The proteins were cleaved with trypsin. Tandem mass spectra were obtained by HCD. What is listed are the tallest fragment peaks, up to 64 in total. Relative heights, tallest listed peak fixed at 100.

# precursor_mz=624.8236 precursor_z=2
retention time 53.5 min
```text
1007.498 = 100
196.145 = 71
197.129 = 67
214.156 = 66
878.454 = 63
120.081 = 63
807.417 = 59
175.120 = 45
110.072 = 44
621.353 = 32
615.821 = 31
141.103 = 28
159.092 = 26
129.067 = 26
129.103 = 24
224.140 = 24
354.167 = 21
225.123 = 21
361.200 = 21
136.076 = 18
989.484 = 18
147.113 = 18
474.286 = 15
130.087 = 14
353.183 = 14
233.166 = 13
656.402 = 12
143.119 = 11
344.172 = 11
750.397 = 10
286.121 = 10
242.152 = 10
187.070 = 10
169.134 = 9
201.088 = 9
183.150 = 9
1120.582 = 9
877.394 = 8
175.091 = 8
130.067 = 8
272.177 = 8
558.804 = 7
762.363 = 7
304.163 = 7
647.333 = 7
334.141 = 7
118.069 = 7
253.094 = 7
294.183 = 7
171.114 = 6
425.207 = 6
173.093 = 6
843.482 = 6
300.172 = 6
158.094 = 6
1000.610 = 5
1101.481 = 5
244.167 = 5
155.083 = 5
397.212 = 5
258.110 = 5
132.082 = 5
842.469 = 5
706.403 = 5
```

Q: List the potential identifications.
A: {"QIEAGEFLWR": "99%"}

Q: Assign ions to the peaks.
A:
175.120  y1
361.200  y2
474.286  y3
621.353  y4
750.397  y5
807.417  y6
878.454  y7
1007.498  y8
1120.582  y9
242.152  b2
158.094  y1-NH3
344.172  y2-NH3
989.484  y8-H2O
224.140  b2-H2O
225.123  b2-NH3
353.183  b3-H2O
354.167  b3-NH3
425.207  b4-NH3
214.156  a2
615.821  p-H2O++
129.067  int(AG)
173.093  int(EA-CO)
187.070  int(GE)
201.088  int(EA)
258.110  int(EAG)
272.177  int(LW-CO)
300.172  int(LW)
334.141  int(GEF)
120.081  imm F
159.092  imm W

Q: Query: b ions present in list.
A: b2.

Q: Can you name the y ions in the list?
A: y1, y2, y3, y4, y5, y6, y7, y8 and y9.